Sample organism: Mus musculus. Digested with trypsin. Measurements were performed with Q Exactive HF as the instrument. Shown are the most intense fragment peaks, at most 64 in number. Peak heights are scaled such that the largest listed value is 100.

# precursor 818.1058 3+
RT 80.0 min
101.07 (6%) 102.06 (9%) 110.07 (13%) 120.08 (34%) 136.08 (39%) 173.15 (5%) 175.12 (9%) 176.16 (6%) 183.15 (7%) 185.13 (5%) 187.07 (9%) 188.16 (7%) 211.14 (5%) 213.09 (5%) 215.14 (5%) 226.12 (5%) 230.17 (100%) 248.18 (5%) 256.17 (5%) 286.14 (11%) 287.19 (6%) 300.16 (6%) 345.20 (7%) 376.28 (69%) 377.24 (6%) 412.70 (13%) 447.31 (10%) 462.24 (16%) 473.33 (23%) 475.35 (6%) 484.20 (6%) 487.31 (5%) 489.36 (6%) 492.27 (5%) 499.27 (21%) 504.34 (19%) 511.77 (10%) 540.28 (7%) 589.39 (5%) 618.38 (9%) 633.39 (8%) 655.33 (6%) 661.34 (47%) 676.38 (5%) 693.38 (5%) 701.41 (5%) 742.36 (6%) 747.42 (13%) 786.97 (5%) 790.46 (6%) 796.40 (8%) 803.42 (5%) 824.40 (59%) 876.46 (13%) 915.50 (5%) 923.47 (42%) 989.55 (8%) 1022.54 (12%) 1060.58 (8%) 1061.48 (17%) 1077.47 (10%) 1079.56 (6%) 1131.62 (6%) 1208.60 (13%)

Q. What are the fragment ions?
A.
* 376.28 = y1
* 504.34 = y2
* 747.42 = y4
* 876.46 = y5
* 989.55 = y6
* 1060.58 = y7
* 1131.62 = y8
* 345.20 = b1
* 661.34 = b4
* 824.40 = b5
* 923.47 = b6
* 1022.54 = b7
* 1079.56 = b8
* 1208.60 = b9
* 487.31 = y2-NH3
* 796.40 = a5
* 185.13 = internal LA
* 187.07 = internal GE
* 256.17 = internal VVG
* 286.14 = internal VGE
* 300.16 = internal GEL
* 101.07 = Q immonium
* 102.06 = E immonium
* 136.08 = Y immonium
* 230.17 = whole tag

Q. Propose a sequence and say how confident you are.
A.
- (+229.16)-DTSQYVVGELAALENEQK(+229.16): 99%
Likely co-fragmented peptide: (+229.16)-YFDSFGDLSSASAIM(+15.99)GNAK(+229.16), charge 3, m/z 819.08; its peaks: y2 447.31, y4 618.38, b3 655.33, b4 742.36, b7 1061.48